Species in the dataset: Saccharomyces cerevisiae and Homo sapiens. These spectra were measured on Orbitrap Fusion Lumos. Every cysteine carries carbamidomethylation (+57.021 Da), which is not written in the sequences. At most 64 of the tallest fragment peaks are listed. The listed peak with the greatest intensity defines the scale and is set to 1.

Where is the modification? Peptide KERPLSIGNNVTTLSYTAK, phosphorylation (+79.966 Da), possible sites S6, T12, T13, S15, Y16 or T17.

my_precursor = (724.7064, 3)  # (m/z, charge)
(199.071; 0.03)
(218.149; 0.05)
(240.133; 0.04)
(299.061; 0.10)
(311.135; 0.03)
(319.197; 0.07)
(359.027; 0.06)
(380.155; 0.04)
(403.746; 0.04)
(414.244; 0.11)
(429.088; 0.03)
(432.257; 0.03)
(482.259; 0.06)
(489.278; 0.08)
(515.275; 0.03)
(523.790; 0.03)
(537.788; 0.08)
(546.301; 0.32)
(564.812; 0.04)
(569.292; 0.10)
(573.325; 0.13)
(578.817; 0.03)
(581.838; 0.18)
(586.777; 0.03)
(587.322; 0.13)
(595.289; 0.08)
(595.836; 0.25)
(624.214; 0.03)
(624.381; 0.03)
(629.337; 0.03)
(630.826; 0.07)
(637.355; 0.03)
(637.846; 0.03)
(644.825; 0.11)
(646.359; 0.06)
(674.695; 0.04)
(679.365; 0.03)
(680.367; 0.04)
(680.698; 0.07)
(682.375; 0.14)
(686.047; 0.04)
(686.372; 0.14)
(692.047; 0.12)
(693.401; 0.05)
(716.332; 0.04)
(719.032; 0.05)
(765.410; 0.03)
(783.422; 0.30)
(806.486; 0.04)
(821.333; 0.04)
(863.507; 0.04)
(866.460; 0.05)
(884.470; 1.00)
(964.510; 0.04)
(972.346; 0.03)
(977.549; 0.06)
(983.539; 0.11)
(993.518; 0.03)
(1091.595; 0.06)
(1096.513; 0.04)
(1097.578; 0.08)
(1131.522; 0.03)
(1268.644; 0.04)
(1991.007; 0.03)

On the basis of b11 2+ at 644.825, y8 at 884.470 and y9 at 983.539, the site that fits is S6, not T12. Supporting ion data: b11 2+ at 644.825, y7 at 783.422 and y8 at 884.470. Fit: S6, not T13. b11 2+ at 644.825, y7 at 783.422 and y8 at 884.470: consistent with S6, not with S15. The modification sits at S6, so the peptide is KERPLS[Phospho]IGNNVTTLSYTAK.

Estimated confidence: very strong, 99%
Assignments:
884.47  y8
546.30  b10-H3PO4 2+
783.42  y7
595.84  b11-H3PO4 2+
682.38  y6
692.05  p-H3PO4 3+
644.83  b11 2+
983.54  y9
414.24  b3
569.29  y5
489.28  b9-H3PO4 2+
1097.58  y10
595.29  b10 2+
319.20  y3
482.26  y4
1091.60  b10-H3PO4
977.55  b9-H3PO4
646.36  b12-H3PO4 2+
719.03  p-NH3 3+
218.15  y2
693.40  b6-H3PO4
866.46  y8-H2O
863.51  b8-H3PO4
403.75  b7-H3PO4 2+
964.51  b18-H3PO4 2+
1268.64  y12
240.13  b2-H2O
806.49  b7-H3PO4
765.41  y7-H2O
624.38  b5
586.78  b10-NH3 2+
432.26  b8-H3PO4 2+